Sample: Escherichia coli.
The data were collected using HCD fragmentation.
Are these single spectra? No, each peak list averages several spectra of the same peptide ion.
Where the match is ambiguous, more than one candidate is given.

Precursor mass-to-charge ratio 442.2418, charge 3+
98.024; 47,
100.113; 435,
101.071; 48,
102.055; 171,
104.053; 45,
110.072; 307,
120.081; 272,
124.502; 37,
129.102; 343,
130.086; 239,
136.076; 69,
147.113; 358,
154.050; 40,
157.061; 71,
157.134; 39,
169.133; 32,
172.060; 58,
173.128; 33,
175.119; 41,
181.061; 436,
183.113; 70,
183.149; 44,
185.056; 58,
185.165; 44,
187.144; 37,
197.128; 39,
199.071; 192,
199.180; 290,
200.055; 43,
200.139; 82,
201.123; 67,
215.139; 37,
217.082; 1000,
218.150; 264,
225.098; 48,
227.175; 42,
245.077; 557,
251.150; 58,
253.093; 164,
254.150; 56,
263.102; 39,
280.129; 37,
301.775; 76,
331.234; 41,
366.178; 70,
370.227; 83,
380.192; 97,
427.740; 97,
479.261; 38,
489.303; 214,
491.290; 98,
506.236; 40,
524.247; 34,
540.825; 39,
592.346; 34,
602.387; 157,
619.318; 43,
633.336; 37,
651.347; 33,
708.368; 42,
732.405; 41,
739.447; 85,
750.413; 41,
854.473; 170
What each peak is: 102.055: immonium E; 110.072: immonium H; 129.102: y1-H2O+; 130.086: y1-NH3+; 147.113: y1+; 187.144: internal-TI-CO; 197.128: internal-TI-H2O; 199.180: internal-VI[Methyl]-CO; 200.139: y2-H2O+; 201.123: y2-NH3+; 215.139: internal-TI; 217.082: a2+; 218.150: y2+; 225.098: internal-DH-CO; 227.175: internal-VI[Methyl]; 245.077: b2+; 251.150: internal-HL; 253.093: internal-DH; 331.234: y3+; 366.178: internal-DHL; 370.227: y7++; 380.192: internal-I[Methyl]DH; 427.740: y8++; 479.261: internal-VI[Methyl]DH; 489.303: y5+; 491.290: y9++; 540.825: y10++; 602.387: y6+; 739.447: y7+; 854.473: y8+
Rank 1: DEVI[Methyl]DHLGTIAK
Estimated probability: 99%
Next best: n/a
Modified residues: methylation on I4 | Calculated monoisotopic mass: 1323.7034 Da | From protein: Chaperone protein HtpG (htpG, P0A6Z3) | Protein positions: 88-99 | Residues the ladder does not order: D1-E2, G8-T9